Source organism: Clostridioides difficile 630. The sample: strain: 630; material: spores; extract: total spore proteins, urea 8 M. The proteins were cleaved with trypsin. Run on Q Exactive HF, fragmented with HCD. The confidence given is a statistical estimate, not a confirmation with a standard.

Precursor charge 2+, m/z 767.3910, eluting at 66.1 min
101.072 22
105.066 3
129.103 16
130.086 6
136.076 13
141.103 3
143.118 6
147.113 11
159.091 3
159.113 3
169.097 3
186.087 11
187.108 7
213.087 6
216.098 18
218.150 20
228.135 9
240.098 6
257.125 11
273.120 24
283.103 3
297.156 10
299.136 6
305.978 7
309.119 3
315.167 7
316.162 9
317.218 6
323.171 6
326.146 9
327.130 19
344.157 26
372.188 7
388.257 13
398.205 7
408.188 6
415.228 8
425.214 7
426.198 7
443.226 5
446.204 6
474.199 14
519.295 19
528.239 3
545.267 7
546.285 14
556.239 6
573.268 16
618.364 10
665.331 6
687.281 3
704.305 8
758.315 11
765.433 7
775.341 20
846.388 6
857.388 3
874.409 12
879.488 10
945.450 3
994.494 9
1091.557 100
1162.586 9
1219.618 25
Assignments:
mz,ion
147.113,y1+
218.150,y2+
317.218,y3+
388.257,y4+
519.295,y5+
618.364,y6+
765.433,y7+
994.494,y9+
1091.557,y10+
546.285,y10++
1162.586,y11+
1219.618,y12+
187.108,b2+
315.167,b3+
372.188,b4+
443.226,b5+
129.103,y1-H2O+
130.086,y1-NH3+
665.331,y13-H2O++
169.097,b2-H2O+
297.156,b3-H2O+
425.214,b5-H2O+
426.198,b5-NH3+
159.113,a2+
415.228,a5+
186.087,int QG
213.087,int PD
216.098,int SQ
257.125,int QGA
273.120,int SQG
327.130,int PDN
344.157,int SQGA
474.199,int PDNF
573.268,int PDNFV
704.305,int PDNFVM
101.072,Q immonium
Rank 1: VSQGAPDNFVMAVAK (confidence 99%)
Theoretical neutral mass: 1532.7657 Da; Error: +1.1 ppm; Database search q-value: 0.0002; Neutral mass: 1532.767 Da